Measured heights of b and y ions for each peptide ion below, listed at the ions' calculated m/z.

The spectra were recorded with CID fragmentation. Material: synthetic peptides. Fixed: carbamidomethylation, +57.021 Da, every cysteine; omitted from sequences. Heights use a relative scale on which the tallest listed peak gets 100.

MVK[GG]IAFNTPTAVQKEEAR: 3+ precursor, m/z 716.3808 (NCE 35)
> 231.116 3 b2
> 246.156 10 y2
> 375.199 4 y3
> 465.754 3 y8^2+
> 473.254 45 b3
> 504.241 6 y4
> 516.278 1 y9^2+
> 558.797 4 b9^2+
> 564.804 16 y10^2+
> 586.338 28 b4
> 609.321 3 b10^2+
> 615.328 12 y11^2+
> 632.336 7 y5
> 644.840 3 b11^2+
> 657.375 10 b5
> 672.349 10 y12^2+
> 694.374 3 b12^2+
> 745.884 54 y13^2+
> 760.395 7 y6
> 781.402 96 y14^2+
> 804.444 6 b6
> 822.451 3 b14^2+
> 837.944 100 y15^2+
> 859.463 6 y7
> 886.972 3 b15^2+
> 918.487 3 b7
> 930.500 4 y8
> 951.493 16 b16^2+
> 959.013 36 y16^2+
> 1008.547 7 y17^2+
> 1019.534 4 b8
> 1031.548 1 y9
> 1128.601 12 y10

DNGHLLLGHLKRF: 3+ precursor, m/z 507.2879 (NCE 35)
> 166.086 7 y1
> 212.582 7 b4^2+
> 230.077 12 b2
> 269.124 7 b5^2+
> 282.187 2 y4^2+
> 287.099 2 b3
> 322.187 7 y2
> 350.716 31 y5^2+
> 379.227 50 y6^2+
> 382.208 7 b7^2+
> 410.719 2 b8^2+
> 424.158 24 b4
> 435.769 31 y7^2+
> 450.282 45 y3
> 479.249 21 b9^2+
> 492.311 62 y8^2+
> 535.791 10 b10^2+
> 537.242 12 b5
> 548.853 100 y9^2+
> 563.366 57 y4
> 599.838 7 b11^2+
> 617.383 79 y10^2+
> 645.893 79 y11^2+
> 650.326 12 b6
> 677.889 14 b12^2+
> 700.425 10 y5
> 702.915 2 y12^2+
> 757.447 14 y6
> 763.410 7 b7
> 820.431 10 b8
> 870.531 7 y7
> 983.615 5 y8

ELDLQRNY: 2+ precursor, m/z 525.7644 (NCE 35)
> 182.081 24 y1
> 243.134 11 b2
> 296.124 39 y2
> 347.188 9 y5^2+
> 358.161 10 b3
> 378.206 2 b6^2+
> 404.701 15 y6^2+
> 435.227 30 b7^2+
> 452.225 100 y3
> 461.243 4 y7^2+
> 471.245 13 b4
> 580.284 100 y4
> 599.304 8 b5
> 693.368 24 y5
> 755.405 26 b6
> 808.395 46 y6
> 869.448 25 b7
> 921.479 1 y7